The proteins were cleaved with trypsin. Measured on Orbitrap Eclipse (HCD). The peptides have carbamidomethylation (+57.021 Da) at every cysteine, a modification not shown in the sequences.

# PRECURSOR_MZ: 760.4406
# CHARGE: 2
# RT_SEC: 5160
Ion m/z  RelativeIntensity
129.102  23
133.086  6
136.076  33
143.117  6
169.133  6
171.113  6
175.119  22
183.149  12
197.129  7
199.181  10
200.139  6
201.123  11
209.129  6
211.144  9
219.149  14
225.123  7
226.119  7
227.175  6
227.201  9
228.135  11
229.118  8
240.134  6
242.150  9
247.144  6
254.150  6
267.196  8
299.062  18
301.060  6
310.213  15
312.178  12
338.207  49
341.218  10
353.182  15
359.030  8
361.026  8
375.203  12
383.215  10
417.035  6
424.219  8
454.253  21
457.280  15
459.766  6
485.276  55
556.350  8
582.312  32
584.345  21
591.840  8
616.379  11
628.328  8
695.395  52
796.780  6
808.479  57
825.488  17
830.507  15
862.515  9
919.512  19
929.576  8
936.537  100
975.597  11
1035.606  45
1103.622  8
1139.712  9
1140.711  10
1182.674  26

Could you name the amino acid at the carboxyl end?
Arginine (R).

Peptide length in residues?
A total of 13 residues.

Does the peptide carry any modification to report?
Yes (cyclisation to pyroglutamate on the N-terminus).

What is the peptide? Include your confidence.
[Gln->pyro-Glu]-QLIFVQLLQAAHR [99%]

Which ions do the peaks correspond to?
175.119 → y1
197.129 → a2
199.181 → internal-LI-CO
200.139 → internal-VQ-CO
219.149 → internal-FV-CO
225.123 → b2
227.175 → internal-LI
228.135 → internal-VQ
242.150 → internal-QL
247.144 → internal-FV
310.213 → a3
312.178 → y2
338.207 → b3
341.218 → internal-VQL
375.203 → internal-FVQ
383.215 → y3
454.253 → y4
457.280 → a4
485.276 → b4
556.350 → a5
582.312 → y5
584.345 → b5
591.840 → y10 2+
695.395 → y6
808.479 → y7
825.488 → b7
919.512 → y8-NH3
936.537 → y8
1035.606 → y9
1182.674 → y10

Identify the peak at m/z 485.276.
It is b4 at m/z 485.276: the first 4 residues (QLIF), charge 1+.

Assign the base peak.
m/z 936.537 represents y8, namely the last 8 residues (QLLQAAHR), charge 1+.